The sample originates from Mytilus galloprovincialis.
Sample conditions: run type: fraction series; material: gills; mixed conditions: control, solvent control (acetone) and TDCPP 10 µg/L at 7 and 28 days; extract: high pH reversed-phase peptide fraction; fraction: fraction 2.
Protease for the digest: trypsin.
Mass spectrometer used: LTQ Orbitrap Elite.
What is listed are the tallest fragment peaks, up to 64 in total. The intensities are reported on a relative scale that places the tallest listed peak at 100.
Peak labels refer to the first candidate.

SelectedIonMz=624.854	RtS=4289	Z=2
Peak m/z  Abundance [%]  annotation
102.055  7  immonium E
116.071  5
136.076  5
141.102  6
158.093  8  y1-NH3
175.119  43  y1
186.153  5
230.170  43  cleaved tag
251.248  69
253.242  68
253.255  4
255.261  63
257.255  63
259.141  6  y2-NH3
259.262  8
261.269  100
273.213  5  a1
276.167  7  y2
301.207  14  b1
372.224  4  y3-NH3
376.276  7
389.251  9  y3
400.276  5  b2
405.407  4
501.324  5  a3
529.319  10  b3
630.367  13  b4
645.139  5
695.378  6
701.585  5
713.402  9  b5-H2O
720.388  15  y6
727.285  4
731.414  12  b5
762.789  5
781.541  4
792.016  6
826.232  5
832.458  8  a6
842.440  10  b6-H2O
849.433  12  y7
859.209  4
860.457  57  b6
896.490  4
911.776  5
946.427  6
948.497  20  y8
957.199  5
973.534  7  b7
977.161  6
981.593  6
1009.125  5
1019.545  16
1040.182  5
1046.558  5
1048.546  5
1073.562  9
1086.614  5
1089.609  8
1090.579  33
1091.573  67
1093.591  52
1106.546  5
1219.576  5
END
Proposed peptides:
1) [+229.1629]-AVETTELTR, probability 99%
Modifications: a TMT 6/10/11-plex tag on the N-terminus
Matched intensity: 32%
Bonds covered: 8 of 8
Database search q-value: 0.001
Source protein: Ubiquitin carboxyl-terminal hydrolase 47 (MGAL_10B087669, A0A8B6CI02)
Taxon: Mytilus galloprovincialis
Observed mass: 1247.693 Da